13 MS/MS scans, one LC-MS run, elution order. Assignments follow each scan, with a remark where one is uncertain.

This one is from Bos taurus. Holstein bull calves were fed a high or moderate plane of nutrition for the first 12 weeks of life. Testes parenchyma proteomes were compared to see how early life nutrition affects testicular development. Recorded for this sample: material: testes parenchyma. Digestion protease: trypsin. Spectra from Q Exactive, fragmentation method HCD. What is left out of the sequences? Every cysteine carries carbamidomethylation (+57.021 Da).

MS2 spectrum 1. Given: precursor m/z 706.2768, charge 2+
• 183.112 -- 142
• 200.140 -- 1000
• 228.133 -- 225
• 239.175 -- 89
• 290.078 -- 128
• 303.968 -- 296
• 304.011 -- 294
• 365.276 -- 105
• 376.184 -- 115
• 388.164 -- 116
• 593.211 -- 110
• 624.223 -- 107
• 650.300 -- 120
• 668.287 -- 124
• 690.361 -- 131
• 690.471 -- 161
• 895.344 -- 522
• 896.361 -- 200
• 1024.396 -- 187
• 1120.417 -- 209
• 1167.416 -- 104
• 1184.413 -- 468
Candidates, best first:
* NICEGGEEM[Oxidation]DNK [0.90]
Modifications: oxidation on M9
Monoisotopic mass: 1410.5391 Da
Error: -0.1 ppm
Peaks accounted for: 200.140 a2, 228.133 b2, 290.078 internal-CE, 376.184 y3, 388.164 b3, 895.344 y8, 1024.396 y9, 1120.417 y10-CH4SO, 1184.413 y10

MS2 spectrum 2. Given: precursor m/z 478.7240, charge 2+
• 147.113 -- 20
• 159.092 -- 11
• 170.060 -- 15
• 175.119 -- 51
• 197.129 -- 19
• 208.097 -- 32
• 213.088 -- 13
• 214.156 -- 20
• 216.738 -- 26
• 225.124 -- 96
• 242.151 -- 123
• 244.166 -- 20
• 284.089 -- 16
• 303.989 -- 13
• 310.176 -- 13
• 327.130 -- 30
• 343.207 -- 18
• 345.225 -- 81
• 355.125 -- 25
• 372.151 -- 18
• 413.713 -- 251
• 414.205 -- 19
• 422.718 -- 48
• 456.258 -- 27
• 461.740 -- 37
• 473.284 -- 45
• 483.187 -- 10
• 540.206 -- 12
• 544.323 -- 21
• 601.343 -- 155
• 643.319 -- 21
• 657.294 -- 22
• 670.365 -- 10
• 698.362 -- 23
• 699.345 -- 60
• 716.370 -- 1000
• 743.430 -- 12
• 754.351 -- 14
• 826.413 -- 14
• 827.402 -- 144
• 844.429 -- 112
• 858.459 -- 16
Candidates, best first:
* EAVEM[Oxidation]AYK [0.90]
Modifications: oxidation on M5
Monoisotopic mass: 955.4321 Da
Error: +1.4 ppm
Peaks accounted for: 147.113 y1, 310.176 y2, 414.205 y7²⁺, 657.294 y5, 827.402 y7

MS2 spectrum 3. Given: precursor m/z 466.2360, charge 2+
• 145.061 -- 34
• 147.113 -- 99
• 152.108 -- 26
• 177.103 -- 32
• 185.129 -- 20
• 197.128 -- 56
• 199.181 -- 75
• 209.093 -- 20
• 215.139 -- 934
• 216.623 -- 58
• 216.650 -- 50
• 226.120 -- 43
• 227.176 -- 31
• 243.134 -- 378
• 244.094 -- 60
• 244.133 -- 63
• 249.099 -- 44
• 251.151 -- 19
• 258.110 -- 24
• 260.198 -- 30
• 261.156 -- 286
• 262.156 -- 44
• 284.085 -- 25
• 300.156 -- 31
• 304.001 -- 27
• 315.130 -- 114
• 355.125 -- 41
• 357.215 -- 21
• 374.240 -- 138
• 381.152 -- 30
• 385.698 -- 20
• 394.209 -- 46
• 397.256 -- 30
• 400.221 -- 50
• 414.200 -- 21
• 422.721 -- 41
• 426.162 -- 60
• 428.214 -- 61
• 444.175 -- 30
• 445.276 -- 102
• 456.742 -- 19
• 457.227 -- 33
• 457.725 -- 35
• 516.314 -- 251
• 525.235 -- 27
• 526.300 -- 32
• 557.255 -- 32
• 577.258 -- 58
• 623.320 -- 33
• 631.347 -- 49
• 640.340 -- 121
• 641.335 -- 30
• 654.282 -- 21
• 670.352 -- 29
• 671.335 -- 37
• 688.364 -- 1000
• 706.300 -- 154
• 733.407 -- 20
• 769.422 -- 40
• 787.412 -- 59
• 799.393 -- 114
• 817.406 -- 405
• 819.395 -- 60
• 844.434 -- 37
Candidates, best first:
* SGFNEHLK [0.90]
Modifications: none
Monoisotopic mass: 930.4559 Da
Error: +1.6 ppm
Peaks accounted for: 145.061 b2, 147.113 y1, 260.198 y2, 385.698 y6-NH3²⁺, 394.209 y6²⁺, 397.256 y3, 422.721 y7²⁺, 457.227 precursor-H2O²⁺, 457.725 precursor-NH3²⁺, 526.300 y4, 623.320 y5-NH3, 640.340 y5, 787.412 y6, 844.434 y7
Further peaks fit a co-eluting peptide: LEGDAALNK (2+, m/z 465.75): 243.134 b2, 261.156 y2, 300.156 b3, 374.240 y3, 445.276 y4, 516.314 y5, 557.255 b6, 631.347 y6, 688.364 y7, 817.406 y8

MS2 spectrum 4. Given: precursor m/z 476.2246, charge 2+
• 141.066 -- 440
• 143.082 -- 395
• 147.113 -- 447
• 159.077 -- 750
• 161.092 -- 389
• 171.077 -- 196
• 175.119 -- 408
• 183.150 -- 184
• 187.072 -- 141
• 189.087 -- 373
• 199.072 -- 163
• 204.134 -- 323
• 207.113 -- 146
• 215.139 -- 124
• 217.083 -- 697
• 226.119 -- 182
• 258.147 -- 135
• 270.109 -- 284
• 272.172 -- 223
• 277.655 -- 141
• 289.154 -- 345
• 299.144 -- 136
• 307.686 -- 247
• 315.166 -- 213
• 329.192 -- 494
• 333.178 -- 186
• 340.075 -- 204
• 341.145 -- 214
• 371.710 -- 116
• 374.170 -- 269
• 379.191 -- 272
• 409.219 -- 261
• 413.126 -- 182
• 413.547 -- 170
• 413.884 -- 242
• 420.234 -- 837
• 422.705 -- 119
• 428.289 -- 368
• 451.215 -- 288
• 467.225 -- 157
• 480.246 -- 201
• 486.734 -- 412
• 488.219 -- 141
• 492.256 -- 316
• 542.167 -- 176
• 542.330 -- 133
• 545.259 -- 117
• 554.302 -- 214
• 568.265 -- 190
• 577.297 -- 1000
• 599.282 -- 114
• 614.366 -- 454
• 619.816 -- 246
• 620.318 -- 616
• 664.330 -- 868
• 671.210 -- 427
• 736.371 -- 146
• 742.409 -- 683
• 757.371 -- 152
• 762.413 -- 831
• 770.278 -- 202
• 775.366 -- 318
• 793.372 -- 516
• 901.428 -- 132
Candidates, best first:
* GTESPFEGK [0.99]
Modifications: none
Monoisotopic mass: 950.4345 Da
Error: +0.1 ppm
Peaks accounted for: 141.066 b2-H2O, 147.113 y1, 159.077 b2, 204.134 y2, 270.109 b3-H2O, 289.154 y5²⁺, 315.166 y3-H2O, 333.178 y3, 374.170 internal-PFE, 480.246 y4, 577.297 y5, 664.330 y6, 775.366 y7-H2O, 793.372 y7
Further peaks fit a co-eluting peptide: DCHEEVYAGSHQYPGR (4+, m/z 476.95): 175.119 y1, 329.192 y3, 413.126 b3, 492.256 y4, 542.167 b4, 620.318 y5, 671.210 b5, 757.371 y6, 770.278 b6, 901.428 y8

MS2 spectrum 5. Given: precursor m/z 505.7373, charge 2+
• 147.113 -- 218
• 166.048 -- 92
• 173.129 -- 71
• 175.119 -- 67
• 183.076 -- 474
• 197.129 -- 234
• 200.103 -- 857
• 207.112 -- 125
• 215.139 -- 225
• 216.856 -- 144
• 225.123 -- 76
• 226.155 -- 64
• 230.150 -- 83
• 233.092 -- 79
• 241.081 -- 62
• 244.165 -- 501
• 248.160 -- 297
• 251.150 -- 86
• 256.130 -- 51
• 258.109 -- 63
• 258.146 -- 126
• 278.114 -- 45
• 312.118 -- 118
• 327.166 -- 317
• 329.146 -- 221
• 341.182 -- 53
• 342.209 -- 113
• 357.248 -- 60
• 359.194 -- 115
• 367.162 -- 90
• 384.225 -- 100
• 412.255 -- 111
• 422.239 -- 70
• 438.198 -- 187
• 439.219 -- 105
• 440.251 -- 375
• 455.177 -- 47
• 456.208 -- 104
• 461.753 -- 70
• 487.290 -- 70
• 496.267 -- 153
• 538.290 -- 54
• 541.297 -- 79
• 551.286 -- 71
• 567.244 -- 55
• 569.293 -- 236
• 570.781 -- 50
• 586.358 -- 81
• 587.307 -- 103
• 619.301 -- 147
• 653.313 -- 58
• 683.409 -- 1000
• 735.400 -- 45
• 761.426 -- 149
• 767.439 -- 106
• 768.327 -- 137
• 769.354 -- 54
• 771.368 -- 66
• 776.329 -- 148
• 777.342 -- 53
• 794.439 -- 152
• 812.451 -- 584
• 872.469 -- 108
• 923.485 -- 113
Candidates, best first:
* EIDDVYEK [0.90]
Modifications: none
Monoisotopic mass: 1009.4604 Da
Error: -0.4 ppm
Peaks accounted for: 147.113 y1, 215.139 a2, 225.123 b2-H2O, 258.146 y2-H2O, 327.166 y5²⁺, 439.219 y3, 455.177 b4-H2O, 538.290 y4, 653.313 y5, 768.327 y6

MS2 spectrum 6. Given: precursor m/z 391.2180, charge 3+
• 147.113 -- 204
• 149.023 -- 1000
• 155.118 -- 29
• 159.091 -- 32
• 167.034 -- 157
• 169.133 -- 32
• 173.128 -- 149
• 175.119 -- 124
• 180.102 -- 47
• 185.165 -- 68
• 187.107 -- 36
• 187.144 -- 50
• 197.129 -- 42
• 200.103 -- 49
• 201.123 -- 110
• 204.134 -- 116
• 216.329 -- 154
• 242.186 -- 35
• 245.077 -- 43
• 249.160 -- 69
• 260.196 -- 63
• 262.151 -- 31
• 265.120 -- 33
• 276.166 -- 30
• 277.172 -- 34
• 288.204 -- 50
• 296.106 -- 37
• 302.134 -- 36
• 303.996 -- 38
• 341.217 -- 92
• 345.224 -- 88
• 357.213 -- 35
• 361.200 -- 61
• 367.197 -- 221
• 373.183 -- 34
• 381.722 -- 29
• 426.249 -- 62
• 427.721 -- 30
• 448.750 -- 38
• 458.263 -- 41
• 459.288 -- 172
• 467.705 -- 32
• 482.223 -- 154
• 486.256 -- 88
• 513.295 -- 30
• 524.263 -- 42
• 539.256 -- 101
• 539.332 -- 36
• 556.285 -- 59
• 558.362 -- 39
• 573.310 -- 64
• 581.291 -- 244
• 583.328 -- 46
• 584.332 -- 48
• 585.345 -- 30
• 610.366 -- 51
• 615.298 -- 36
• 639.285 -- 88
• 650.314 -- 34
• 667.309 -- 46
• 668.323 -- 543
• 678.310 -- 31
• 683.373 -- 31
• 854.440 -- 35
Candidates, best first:
* KIDEINNGLR [0.90]
Modifications: none
Monoisotopic mass: 1170.6357 Da
Error: -3.0 ppm
Peaks accounted for: 175.119 y1, 242.186 b2, 288.204 y2, 345.224 y3, 357.213 b3, 458.263 a4, 486.256 b4, 556.285 y5-NH3, 573.310 y5
Further peaks fit a co-eluting peptide: GNFDEALAAHK (3+, m/z 391.53): 147.113 y1, 426.249 y4, 539.332 y5, 610.366 y6, 854.440 y8

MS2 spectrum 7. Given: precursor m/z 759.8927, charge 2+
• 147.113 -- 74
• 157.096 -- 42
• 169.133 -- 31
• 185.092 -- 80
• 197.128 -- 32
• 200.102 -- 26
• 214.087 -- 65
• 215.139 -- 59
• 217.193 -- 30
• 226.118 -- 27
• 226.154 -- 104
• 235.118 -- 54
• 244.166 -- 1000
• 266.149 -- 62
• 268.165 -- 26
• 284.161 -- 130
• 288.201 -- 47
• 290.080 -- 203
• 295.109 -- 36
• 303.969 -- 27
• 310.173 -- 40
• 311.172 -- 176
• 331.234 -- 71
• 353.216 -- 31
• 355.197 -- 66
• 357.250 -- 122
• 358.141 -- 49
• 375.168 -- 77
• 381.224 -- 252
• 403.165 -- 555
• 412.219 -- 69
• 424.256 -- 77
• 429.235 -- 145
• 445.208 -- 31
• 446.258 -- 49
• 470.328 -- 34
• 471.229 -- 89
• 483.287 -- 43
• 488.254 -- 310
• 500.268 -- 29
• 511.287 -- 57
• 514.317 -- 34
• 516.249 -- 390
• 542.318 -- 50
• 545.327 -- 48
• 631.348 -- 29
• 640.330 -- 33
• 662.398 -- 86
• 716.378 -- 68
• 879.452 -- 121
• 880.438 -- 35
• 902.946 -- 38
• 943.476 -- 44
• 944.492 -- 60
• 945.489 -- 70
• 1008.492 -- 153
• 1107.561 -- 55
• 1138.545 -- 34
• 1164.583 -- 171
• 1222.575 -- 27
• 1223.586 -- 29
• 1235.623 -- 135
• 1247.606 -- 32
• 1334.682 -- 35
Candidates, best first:
* SPVAGVEGCPALPHK [0.80]
* SPVAGVEGCPALHPK [0.20]
These differ by one swap of neighbours.
Peaks accounted for, assuming the first: 147.113 y1, 157.096 a2, 185.092 b2, 266.149 b3-H2O, 268.165 internal-PVA, 284.161 b3, 355.197 b4, 381.224 y3, 412.219 b5, 424.256 internal-PVAGV, 511.287 b6, 640.330 b7, 662.398 y6, 716.378 y14²⁺, 879.452 y8, 1008.492 y9, 1107.561 y10, 1138.545 b12, 1164.583 y11, 1334.682 y13

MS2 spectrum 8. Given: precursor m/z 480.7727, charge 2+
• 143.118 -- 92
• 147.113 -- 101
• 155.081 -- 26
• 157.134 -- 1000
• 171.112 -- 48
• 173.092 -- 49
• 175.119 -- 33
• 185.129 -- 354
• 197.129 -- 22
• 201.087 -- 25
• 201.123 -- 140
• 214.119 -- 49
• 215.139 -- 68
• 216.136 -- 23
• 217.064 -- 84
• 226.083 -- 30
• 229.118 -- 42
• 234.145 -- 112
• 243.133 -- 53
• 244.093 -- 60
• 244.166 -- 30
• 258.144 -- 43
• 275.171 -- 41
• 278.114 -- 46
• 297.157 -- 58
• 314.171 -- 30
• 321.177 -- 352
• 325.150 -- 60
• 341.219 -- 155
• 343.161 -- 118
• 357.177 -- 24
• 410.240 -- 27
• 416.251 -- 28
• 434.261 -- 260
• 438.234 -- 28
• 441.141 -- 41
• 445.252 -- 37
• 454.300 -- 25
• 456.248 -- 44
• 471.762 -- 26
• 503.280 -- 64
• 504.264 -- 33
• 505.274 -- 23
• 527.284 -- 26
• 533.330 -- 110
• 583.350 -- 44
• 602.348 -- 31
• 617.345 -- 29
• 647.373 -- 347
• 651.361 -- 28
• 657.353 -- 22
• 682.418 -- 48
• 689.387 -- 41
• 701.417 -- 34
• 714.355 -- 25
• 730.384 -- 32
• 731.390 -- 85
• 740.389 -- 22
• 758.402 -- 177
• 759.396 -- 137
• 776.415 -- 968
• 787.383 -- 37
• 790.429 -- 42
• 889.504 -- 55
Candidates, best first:
* ALENVLSSK [0.99]
Modifications: none
Monoisotopic mass: 959.5288 Da
Error: +2.2 ppm
Peaks accounted for: 147.113 y1, 157.134 a2, 185.129 b2, 201.123 internal-LS, 214.119 internal-NV, 215.139 internal-LE-CO, 216.136 y2-H2O, 226.083 internal-EN-H2O, 234.145 y2, 243.133 internal-LE, 244.093 internal-EN, 314.171 b3, 321.177 y3, 325.150 internal-ENV-H2O, 343.161 internal-ENV, 357.177 internal-LEN, 416.251 y4-H2O, 434.261 y4, 445.252 y8²⁺, 456.248 internal-LENV, 471.762 precursor-H2O²⁺, 527.284 b5, 533.330 y5, 647.373 y6, 758.402 y7-H2O, 759.396 y7-NH3, 776.415 y7, 889.504 y8

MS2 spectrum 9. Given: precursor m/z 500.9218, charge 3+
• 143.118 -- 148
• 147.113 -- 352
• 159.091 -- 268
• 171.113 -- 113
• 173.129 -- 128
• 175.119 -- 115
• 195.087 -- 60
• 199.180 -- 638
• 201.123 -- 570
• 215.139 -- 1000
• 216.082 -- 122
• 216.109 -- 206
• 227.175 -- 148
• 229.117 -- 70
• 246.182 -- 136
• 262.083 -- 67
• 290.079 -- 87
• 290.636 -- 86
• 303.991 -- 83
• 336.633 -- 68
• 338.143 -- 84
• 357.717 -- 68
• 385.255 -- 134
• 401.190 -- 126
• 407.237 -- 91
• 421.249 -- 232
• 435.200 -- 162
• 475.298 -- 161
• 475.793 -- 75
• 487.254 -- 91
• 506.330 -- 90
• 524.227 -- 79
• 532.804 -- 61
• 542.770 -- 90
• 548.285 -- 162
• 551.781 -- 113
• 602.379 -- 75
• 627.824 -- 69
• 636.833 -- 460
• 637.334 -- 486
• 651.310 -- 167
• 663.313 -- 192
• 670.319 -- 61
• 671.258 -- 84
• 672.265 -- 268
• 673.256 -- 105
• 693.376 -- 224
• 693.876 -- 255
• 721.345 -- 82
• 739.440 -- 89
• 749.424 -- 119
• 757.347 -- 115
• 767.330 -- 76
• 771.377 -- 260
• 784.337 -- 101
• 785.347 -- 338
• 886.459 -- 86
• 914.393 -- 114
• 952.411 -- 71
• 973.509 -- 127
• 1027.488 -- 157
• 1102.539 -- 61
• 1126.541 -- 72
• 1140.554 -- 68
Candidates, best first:
* CEFDPLHTQLLK [0.90]
Modifications: only the fixed ones
Monoisotopic mass: 1499.7443 Da
Error: -0.5 ppm
Peaks accounted for: 147.113 y1, 262.083 a2, 290.079 b2, 475.298 y8²⁺, 532.804 y9²⁺, 602.379 y5, 739.440 y6
Further peaks fit a co-eluting peptide: HGIVEDWDLMER (3+, m/z 500.57): 175.119 y1, 195.087 b2, 407.237 b4, 435.200 y3, 548.285 y4, 651.310 b6, 663.313 y5, 952.411 b8

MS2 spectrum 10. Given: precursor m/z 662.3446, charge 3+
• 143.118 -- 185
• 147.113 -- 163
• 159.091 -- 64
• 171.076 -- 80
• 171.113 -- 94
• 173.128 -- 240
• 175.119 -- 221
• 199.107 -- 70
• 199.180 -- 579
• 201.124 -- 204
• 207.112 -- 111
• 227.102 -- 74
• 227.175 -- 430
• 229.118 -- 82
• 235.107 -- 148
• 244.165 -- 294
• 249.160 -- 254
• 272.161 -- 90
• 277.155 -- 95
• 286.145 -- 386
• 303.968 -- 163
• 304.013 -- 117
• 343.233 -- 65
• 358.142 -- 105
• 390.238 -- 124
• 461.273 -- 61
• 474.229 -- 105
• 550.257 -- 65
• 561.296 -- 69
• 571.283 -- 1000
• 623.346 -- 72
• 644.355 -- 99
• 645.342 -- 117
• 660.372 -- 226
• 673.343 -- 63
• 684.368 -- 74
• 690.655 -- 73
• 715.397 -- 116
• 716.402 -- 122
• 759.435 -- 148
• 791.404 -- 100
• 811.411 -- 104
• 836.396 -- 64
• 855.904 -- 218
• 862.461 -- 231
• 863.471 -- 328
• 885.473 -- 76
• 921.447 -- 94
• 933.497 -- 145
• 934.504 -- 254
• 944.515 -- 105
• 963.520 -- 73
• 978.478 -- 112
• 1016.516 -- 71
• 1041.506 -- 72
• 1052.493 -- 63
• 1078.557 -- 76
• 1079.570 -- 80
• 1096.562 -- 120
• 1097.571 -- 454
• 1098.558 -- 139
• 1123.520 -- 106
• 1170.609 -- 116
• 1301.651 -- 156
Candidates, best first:
* GIDPPHILTPEMIPPSDR [0.90]
Modifications: none
Monoisotopic mass: 1984.0088 Da
Error: +1.6 ppm
Peaks accounted for: 143.118 a2, 171.113 b2, 175.119 y1, 286.145 b3, 358.142 internal-PEM, 474.229 y4, 571.283 y5, 684.368 y6, 944.515 b9, 1041.506 y9, 1170.609 b11, 1301.651 b12
Further peaks fit a co-eluting peptide: LLYAFAEATVPK (2+, m/z 661.87): 147.113 y1, 227.175 b2, 244.165 y2, 343.233 y3, 390.238 b3, 461.273 b4, 715.397 y7, 862.461 y8, 933.497 y9, 1079.570 b10, 1096.562 y10

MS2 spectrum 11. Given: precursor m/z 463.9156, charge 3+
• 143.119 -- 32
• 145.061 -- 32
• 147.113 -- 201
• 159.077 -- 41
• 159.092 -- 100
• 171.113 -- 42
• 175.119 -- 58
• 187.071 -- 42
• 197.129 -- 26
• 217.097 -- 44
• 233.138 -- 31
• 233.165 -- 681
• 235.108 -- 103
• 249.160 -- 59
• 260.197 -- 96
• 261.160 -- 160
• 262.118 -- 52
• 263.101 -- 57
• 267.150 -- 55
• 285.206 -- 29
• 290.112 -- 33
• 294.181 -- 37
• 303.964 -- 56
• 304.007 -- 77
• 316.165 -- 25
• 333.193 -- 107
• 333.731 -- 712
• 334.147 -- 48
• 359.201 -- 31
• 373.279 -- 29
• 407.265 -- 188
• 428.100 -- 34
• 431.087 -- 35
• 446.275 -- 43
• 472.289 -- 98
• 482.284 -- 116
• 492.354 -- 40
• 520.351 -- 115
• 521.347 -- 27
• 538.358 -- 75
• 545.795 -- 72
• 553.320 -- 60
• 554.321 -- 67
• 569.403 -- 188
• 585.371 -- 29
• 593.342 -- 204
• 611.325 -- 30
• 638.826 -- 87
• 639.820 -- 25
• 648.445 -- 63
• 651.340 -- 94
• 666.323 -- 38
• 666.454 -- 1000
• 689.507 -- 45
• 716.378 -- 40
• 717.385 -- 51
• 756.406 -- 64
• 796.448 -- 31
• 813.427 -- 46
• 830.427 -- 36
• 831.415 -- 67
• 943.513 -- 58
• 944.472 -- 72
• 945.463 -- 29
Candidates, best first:
* IGEFFNHVIWK [0.90]
Modifications: none
Monoisotopic mass: 1388.7241 Da
Error: +0.6 ppm
Peaks accounted for: 143.119 a2, 147.113 y1, 159.092 immonium W, 171.113 b2, 316.165 y2-NH3, 333.193 y2, 446.275 y3, 545.795 y8²⁺, 638.826 y10²⁺, 796.448 y6, 943.513 y7, 944.472 b8
Further peaks fit a co-eluting peptide: DGYWFLK (2+, m/z 464.73): 260.197 y2, 407.265 y3, 593.342 y4, 756.406 y5, 813.427 y6

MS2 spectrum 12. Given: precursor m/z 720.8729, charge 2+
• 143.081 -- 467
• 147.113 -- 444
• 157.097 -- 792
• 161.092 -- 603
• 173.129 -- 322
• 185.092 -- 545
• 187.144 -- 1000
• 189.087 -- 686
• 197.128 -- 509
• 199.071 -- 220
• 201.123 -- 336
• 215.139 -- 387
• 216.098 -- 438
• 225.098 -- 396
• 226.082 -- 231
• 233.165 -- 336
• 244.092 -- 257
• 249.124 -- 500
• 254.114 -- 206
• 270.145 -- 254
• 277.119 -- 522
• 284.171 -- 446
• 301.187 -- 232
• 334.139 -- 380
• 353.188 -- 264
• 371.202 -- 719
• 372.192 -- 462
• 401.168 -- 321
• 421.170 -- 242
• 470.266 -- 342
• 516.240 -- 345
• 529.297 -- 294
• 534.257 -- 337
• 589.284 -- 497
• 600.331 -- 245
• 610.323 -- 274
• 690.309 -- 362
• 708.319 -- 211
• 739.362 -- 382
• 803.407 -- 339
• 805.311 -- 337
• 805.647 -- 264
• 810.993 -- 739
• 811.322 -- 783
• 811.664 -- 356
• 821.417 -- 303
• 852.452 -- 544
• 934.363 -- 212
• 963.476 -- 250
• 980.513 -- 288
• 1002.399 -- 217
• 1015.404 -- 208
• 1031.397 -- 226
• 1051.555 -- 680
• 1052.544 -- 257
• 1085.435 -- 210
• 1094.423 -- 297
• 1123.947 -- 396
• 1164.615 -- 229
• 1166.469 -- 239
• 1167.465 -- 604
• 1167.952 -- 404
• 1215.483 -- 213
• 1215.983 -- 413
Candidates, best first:
* EFLAQLETSFQK [0.99]
Modifications: none
Monoisotopic mass: 1439.7296 Da
Error: +1.1 ppm
Peaks accounted for: 147.113 y1, 249.124 a2, 277.119 b2, 372.192 b3-H2O, 610.323 y5, 739.362 y6, 852.452 y7, 963.476 y8-NH3, 980.513 y8, 1051.555 y9, 1164.615 y10

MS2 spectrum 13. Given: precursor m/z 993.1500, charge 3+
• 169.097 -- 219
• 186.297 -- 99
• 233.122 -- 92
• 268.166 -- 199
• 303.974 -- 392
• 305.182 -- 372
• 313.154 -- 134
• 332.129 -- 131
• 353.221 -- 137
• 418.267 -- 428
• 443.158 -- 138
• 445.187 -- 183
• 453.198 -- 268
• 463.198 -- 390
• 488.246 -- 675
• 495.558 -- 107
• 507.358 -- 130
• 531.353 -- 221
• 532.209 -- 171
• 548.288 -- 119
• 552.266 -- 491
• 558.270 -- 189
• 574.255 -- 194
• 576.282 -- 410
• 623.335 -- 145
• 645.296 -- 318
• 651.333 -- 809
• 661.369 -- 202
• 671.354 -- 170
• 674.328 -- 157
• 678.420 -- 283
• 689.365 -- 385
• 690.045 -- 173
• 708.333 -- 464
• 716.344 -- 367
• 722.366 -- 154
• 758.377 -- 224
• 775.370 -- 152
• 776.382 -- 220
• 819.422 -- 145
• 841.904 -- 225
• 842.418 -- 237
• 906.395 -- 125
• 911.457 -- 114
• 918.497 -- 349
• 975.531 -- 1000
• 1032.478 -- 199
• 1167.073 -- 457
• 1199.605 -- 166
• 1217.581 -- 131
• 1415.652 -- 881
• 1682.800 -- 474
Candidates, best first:
* EMEALAPPEEVVPAVPTNAQETWPSER [0.90]
Modifications: none
Monoisotopic mass: 2976.4175 Da
Error: +3.6 ppm
Peaks accounted for: 268.166 internal-VPA, 332.129 internal-MEA, 353.221 internal-ALAP, 443.158 b4-H2O, 453.198 internal-PPEE, 488.246 y4, 552.266 y9²⁺, 574.255 b5, 645.296 b6, 651.333 internal-PPEEVV, 674.328 y5, 708.333 y12²⁺, 775.370 y6, 841.904 y15²⁺, 1032.478 y8, 1167.073 y21²⁺, 1415.652 y12, 1682.800 y15